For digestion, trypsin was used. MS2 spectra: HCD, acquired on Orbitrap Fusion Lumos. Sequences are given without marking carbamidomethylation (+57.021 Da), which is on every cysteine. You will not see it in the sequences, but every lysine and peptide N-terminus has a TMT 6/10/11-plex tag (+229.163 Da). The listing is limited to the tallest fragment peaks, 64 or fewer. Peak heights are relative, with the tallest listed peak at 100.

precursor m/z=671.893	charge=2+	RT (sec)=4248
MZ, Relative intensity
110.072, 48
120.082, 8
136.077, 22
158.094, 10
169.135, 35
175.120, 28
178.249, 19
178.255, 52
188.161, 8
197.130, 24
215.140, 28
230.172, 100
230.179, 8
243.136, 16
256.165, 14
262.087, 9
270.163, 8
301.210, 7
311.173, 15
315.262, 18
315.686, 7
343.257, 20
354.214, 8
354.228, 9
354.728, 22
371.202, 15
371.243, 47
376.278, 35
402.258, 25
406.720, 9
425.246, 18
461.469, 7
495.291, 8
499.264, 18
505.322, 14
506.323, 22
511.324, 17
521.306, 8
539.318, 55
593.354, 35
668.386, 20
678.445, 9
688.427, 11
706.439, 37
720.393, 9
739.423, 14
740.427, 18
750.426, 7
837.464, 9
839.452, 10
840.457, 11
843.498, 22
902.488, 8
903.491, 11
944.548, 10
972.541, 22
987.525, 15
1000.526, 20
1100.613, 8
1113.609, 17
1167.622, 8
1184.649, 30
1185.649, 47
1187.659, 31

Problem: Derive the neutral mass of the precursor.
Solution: 1341.771 Da, i.e. (m/z − 1.00728) × 2.

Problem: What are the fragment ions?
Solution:
cleaved tag 230.17
H immonium 110.07
y3 371.24
b4 706.44
b3 593.35
y1 175.12
b2 506.32
b5 843.50
b6 972.54
Y immonium 136.08
b1 343.26
y8 1000.53
a1 315.26
b4-H2O 688.43
a6 944.55
y1-NH3 158.09
y7 837.46
a4 678.45
y3-NH3 354.21
y6 750.43

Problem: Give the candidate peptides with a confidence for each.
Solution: LYSLHEPVR, 99%